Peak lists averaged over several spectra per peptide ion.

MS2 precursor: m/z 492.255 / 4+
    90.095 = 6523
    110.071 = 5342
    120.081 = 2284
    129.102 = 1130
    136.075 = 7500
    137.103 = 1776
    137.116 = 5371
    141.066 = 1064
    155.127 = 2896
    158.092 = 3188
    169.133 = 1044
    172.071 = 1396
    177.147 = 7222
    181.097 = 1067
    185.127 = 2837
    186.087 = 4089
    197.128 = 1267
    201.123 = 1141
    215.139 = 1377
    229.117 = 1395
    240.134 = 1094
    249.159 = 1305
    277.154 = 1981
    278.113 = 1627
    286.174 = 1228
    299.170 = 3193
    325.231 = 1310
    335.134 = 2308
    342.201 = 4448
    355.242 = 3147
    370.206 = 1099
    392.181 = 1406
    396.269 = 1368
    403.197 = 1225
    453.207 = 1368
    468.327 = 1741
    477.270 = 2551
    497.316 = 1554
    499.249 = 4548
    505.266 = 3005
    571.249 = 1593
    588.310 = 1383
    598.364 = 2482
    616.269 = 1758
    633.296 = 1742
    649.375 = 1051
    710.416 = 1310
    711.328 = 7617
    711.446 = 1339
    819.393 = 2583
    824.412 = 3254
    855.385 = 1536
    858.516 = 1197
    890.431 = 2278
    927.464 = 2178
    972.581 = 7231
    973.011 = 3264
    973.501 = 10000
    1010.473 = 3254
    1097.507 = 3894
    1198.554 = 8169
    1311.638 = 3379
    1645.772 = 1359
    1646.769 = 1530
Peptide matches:
* NAIGK[Label:13C(6)15N(2)]YITSGELPDENAR[Label:13C(6)15N(4)], 99%
Modified residues: a heavy SILAC label on K5 and a heavy SILAC label on R18 | Molecular formula: C71[13C]12H134N18[15N]6O30 | Calculated monoisotopic mass: 1964.9922 Da | Explained intensity: 32% | Bonds covered: 11 of 17 | Stretches of unproven order: N1-A2, G4-Y6, G10-E11, P13-D14, N16-A17
Explained peaks:
1198.554: y11
711.328: y6
136.075: imm Y
499.249: y4
186.087: b2
1097.507: y10
1311.638: y12
824.412: y7
1010.473: y9
299.170: b3
158.092: a2
185.127: y1
370.206: y3

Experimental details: This one is from Escherichia coli. Fragmented using HCD.